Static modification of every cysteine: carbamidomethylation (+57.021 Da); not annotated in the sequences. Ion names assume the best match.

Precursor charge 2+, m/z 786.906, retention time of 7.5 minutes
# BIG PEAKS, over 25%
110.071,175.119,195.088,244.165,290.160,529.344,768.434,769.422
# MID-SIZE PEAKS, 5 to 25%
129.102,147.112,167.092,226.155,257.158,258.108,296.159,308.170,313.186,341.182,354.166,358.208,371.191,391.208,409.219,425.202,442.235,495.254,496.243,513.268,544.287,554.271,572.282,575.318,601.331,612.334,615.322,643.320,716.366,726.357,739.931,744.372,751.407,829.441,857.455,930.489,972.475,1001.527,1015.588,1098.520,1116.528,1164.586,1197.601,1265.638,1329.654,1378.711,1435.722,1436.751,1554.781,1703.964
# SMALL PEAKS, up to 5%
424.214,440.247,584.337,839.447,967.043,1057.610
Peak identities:
y_1 +K 147.11
y_2 +P 244.17
y_3 +N 358.21
y_6 +GSV 601.33
y_7 +D 716.37
y_8 +I 829.44
y_9 +T 930.49
y_10 +A 1001.53
y_11 +Y 1164.59
y_12 +T 1265.64
y_13 +L 1378.71
b_2 +HG 195.09
b_3 +L 308.17
b_4 +T 409.22
b_5 +Y 572.28
b_6 +A 643.32
b_7 +T 744.37
b_8 +I 857.46
b_9 +D 972.48
b_11 +GS 1116.53
b_13 +VN 1329.65
y_1-18 129.10
y_2-18 226.16
y_3-17 341.18
y_4-17 440.25
b_3-18 290.16
b_4-18 391.21
b_5-18 554.27
b_7-18 726.36
b_8-18 839.45
b_11-18 1098.52
b_12-18 1197.60
a_2 167.09
a_5 544.29
a_6 615.32
imm. H 110.07
Rank 1: HGLTYATIDGSVNPK (confidence 0.99)
Chemical formula: C69H109N19O23
Calculated mass: 1571.7944 Da
Bonds covered: 12 of 14

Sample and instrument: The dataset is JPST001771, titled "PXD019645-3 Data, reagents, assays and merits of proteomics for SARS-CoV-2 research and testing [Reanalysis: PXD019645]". Conditions of this sample: material: cells. Proteins were proteolysed with trypsin. The instrument used was Orbitrap Fusion Lumos.